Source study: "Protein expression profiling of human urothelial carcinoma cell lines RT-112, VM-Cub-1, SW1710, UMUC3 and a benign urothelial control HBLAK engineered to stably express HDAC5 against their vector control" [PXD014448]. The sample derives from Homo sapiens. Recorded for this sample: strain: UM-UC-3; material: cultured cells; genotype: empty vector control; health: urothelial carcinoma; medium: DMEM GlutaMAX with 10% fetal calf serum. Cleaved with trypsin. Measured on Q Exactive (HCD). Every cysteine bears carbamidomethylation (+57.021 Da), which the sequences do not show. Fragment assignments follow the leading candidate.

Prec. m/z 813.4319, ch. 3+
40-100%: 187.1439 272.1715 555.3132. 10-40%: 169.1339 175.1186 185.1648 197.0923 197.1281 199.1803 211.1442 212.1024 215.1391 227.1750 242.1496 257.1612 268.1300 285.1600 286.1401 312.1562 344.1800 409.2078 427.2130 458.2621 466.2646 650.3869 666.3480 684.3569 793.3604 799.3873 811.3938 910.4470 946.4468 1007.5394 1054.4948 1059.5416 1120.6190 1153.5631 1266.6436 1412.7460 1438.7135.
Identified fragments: 268.1300 is internal EGV-H2O, 286.1401 is internal EGV, 312.1562 is internal PVD, 344.1800 is y3-NH3, 409.2078 is internal PPVD, 458.2621 is y4, 555.3132 is y5, 666.3480 is y6-H2O, 684.3569 is y6, 799.3873 is y7, 811.3938 is b7, 946.4468 is y8, 1054.4948 is b10, 1059.5416 is y9, 1153.5631 is b11, 1266.6436 is b12
Candidate peptides:
1) FHGILDQGEGVLIIFDEPPVDK	strong, 90%
Monoisotopic mass: 2437.2529 Da
Mass error: +8.6 ppm
Share of listed intensity explained: 46%
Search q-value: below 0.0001
Source protein: 26S proteasome non-ATPase regulatory subunit 11 (PSMD11, O00231)
Protein positions: 374-395
Species: Homo sapiens